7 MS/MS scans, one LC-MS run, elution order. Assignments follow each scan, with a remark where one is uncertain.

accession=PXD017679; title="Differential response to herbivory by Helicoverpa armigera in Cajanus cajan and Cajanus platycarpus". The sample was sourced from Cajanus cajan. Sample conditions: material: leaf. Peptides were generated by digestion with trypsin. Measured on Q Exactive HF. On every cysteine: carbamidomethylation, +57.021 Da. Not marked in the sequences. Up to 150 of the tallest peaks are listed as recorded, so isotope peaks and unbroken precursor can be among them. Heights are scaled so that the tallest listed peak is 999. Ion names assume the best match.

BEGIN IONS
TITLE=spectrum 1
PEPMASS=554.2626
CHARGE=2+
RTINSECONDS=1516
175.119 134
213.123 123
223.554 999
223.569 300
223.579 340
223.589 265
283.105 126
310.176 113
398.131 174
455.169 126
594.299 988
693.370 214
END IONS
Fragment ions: 175.119: y1; 283.105: b3-NH3; 398.131: b4-NH3; 594.299: y5; 693.370: y6
Best candidate: QGNDVGAQYR (90%)

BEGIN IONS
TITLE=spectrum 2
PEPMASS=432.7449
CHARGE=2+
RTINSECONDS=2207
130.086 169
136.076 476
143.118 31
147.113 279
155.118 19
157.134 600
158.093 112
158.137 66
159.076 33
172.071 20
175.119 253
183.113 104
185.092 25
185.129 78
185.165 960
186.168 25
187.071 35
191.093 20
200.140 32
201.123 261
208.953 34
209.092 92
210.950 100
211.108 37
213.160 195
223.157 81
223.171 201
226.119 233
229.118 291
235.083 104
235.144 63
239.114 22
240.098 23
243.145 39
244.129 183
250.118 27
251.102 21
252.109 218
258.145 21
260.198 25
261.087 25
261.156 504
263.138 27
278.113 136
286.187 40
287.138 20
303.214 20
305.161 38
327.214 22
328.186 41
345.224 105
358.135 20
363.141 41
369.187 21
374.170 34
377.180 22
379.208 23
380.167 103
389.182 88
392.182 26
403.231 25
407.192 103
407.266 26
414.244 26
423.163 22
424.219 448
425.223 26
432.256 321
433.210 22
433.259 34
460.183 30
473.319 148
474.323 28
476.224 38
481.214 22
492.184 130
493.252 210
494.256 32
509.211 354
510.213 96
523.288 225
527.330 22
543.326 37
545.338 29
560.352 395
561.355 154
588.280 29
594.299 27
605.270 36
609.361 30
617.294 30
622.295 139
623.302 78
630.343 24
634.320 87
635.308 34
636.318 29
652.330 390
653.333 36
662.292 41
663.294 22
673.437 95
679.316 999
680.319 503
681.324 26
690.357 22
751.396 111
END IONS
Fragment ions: 130.086: y1-NH3; 136.076: imm Y; 147.113: y1; 185.165: a2; 186.168: a2 isotope; 213.160: b2; 243.145: y2-H2O; 244.129: y2-NH3; 261.156: y2; 328.186: int(VEV); 374.170: int(EVY-H2O); 377.180: int(VYN); 392.182: int(EVY); 407.192: y3-NH3; 424.219: y3; 425.223: y3 isotope; 523.288: y4; 634.320: y5-H2O; 635.308: y5-NH3; 652.330: y5; 653.333: y5 isotope; 751.396: y6
Best candidate: LVEVYNK (98%)
Another precursor seems to contribute: AIGENGFR (2+, m/z 432.22): 175.119: y1; 185.129: b2; 379.208: y3; 493.252: y4; 622.295: y5; 679.316: y6

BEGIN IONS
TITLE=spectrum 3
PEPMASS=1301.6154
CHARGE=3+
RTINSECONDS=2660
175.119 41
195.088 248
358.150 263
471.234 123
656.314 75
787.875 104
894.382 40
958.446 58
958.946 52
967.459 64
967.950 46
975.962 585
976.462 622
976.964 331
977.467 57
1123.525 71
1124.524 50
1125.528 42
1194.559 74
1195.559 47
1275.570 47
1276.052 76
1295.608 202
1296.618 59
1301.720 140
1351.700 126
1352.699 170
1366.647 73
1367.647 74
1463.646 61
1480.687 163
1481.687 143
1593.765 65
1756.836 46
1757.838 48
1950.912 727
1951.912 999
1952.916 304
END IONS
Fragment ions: -
Best candidate: no confident match

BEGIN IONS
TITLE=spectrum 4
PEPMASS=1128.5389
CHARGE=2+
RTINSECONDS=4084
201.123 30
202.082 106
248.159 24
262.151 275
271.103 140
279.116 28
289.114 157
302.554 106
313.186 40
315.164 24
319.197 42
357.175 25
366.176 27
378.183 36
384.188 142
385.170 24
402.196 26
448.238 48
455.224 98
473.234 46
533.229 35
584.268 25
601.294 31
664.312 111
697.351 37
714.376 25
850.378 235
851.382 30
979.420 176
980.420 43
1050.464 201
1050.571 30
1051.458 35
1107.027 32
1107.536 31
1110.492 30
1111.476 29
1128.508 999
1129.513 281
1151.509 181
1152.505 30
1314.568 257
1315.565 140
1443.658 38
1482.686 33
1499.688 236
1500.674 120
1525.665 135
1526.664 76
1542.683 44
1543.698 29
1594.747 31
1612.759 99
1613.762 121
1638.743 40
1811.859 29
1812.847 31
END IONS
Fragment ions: -
Best candidate: none found

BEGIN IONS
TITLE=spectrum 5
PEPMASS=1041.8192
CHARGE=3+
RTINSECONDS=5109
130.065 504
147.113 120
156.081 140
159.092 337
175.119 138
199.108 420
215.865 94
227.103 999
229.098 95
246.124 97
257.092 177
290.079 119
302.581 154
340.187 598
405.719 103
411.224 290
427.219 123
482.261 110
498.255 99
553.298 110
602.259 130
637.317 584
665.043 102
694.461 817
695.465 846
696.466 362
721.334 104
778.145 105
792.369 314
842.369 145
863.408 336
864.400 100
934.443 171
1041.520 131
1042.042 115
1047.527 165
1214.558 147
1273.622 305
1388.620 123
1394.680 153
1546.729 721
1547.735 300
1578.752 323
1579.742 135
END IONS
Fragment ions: -
Best candidate: no peptide assigned

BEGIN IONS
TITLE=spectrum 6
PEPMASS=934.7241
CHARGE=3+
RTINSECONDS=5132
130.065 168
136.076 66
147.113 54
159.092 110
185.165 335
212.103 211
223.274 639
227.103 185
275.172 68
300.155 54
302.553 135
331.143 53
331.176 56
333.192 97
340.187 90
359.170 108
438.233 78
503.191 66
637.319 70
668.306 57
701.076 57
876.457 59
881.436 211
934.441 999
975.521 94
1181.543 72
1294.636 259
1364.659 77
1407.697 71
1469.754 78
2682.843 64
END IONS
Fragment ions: -
Best candidate: no confident match

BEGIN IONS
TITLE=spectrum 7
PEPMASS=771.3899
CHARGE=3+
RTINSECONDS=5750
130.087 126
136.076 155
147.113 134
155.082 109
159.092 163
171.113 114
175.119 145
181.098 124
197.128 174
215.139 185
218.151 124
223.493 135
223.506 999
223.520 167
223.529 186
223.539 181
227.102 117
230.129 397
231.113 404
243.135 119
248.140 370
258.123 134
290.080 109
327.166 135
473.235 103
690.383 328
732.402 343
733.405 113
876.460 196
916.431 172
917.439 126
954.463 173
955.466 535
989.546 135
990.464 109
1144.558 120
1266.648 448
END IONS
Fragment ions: -
Best candidate: unassigned